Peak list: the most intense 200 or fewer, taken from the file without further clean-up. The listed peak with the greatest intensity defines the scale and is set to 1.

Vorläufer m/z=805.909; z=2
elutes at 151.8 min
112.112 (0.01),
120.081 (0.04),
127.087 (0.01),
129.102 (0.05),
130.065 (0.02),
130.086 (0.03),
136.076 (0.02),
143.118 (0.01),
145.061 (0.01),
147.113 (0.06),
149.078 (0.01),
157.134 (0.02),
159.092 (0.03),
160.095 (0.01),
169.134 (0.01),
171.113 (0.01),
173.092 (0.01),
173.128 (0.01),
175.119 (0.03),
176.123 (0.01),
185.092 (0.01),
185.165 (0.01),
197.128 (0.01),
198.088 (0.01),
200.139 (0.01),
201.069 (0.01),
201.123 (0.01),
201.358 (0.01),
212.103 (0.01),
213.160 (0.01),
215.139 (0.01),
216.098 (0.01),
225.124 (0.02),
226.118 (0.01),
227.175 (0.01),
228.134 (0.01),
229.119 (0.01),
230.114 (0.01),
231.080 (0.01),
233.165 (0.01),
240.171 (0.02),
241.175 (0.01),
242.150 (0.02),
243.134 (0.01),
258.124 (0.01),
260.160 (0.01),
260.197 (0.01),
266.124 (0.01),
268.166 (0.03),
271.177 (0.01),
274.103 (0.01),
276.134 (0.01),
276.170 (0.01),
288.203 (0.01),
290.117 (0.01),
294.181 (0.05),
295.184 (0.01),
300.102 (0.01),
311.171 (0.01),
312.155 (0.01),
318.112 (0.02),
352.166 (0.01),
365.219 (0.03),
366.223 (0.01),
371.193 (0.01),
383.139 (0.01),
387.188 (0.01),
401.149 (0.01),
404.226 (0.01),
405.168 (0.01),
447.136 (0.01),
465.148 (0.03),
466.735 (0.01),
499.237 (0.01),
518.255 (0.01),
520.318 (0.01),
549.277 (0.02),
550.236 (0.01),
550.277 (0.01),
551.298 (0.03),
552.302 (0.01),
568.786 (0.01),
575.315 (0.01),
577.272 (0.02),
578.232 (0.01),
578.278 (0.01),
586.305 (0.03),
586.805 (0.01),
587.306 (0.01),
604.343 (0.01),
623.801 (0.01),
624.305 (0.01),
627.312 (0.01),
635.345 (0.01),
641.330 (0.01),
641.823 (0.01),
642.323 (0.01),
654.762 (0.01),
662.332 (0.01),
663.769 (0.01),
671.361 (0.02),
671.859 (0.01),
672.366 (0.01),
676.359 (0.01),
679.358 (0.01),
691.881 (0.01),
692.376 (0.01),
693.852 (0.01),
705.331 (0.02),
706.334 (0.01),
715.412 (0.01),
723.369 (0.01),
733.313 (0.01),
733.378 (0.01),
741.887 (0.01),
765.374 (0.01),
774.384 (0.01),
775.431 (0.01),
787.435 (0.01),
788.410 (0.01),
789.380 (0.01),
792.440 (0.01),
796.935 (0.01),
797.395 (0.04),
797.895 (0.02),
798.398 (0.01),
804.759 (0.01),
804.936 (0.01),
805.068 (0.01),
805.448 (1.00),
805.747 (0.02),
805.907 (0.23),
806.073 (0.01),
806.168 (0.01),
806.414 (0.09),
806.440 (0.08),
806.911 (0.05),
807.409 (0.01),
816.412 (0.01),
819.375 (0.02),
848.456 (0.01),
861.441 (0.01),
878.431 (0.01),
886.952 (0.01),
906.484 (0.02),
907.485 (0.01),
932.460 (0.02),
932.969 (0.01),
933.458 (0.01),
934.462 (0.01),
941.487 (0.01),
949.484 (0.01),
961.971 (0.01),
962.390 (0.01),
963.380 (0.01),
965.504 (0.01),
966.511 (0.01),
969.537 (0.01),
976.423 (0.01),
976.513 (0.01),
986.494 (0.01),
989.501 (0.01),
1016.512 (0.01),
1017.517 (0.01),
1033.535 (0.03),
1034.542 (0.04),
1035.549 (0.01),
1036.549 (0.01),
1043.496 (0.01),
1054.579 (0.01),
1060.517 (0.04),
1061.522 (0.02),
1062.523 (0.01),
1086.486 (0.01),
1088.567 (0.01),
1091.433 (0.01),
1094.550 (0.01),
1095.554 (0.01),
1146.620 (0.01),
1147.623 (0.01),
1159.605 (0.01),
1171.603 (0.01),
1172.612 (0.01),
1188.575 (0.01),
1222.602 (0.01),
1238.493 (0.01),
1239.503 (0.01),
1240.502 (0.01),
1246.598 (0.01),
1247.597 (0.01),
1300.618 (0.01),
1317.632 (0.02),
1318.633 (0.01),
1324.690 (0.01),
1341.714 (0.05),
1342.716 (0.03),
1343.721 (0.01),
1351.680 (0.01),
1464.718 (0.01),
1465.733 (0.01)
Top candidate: (pyro)-QLSQHQNLQWAFK - almost certain
PTMs: cyclisation to pyroglutamate on the N-terminus
Formula: C74H107N21O20
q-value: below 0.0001
Protein's organism: Drosophila melanogaster
Measured neutral mass: 1609.803 Da
Stretches of unproven order: Q1-L2
Fragment ions: 120.081 [imm. F] | 129.102 [y1-H2O] | 130.086 [y1-NH3] | 147.113 [y1] | 159.092 [imm. W] | 160.095 [imm. W isotope] | 173.128 [internal-LS-CO] | 197.128 [a2] | 198.088 [internal-SQ-H2O] | 200.139 [internal-NL-CO] | 201.123 [internal-LS] | 216.098 [internal-SQ] | 225.124 [b2] | 228.134 [internal-NL] | 242.150 [internal-LQ] | 258.124 [internal-WA] | 266.124 [internal-QH] | 276.170 [y2-H2O] | 294.181 [y2] | 295.184 [y2 isotope] | 312.155 [b3] | 365.219 [y3] | 366.223 [y3 isotope] | 466.735 [b8^2+] | 549.277 [a5] | 550.277 [a5 isotope] | 551.298 [y4] | 552.302 [y4 isotope] | 577.272 [b5] | 578.278 [b5 isotope] | 586.305 [y9^2+] | 586.805 [y9^2+ isotope] | 587.306 [y9^2+ 2nd isotope] | 623.801 [b10^2+] | 624.305 [b10^2+ isotope] | 641.823 [y10-NH3^2+] | 642.323 [y10-NH3^2+ isotope] | 662.332 [y5-NH3] | 679.358 [y5] | 693.852 [y11^2+] | 705.331 [b6] | 706.334 [b6 isotope] | 792.440 [y6] | 797.395 [precursor-NH3^2+] | 797.895 [precursor-NH3^2+ isotope] | 798.398 [precursor-NH3^2+ 2nd isotope] | 805.907 [precursor^2+] | 806.414 [precursor^2+ isotope] | 806.911 [precursor^2+ 2nd isotope] | 807.409 [precursor^2+ 3rd isotope] | 819.375 [b7] | 906.484 [y7] | 907.485 [y7 isotope] | 932.460 [b8] | 933.458 [b8 isotope] | 934.462 [b8 2nd isotope] | 1017.517 [y8-NH3] | 1034.542 [y8] | 1035.549 [y8 isotope] | 1036.549 [y8 2nd isotope] | 1043.496 [b9-NH3] | 1060.517 [b9] | 1061.522 [b9 isotope] | 1062.523 [b9 2nd isotope] | 1171.603 [y9] | 1172.612 [y9 isotope] | 1246.598 [b10] | 1247.597 [b10 isotope] | 1300.618 [b11-NH3] | 1317.632 [b11] | 1318.633 [b11 isotope]

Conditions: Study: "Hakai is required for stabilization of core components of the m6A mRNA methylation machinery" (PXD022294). The sample was taken from Drosophila melanogaster. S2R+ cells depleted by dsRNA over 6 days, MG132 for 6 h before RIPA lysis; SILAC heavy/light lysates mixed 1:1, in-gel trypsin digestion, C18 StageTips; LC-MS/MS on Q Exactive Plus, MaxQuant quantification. Conditions of this sample: strain: S2R+; material: cells; genotype: control knockdown (lacZ dsRNA). The proteins underwent trypsin digestion. Setup: Q Exactive Plus, HCD.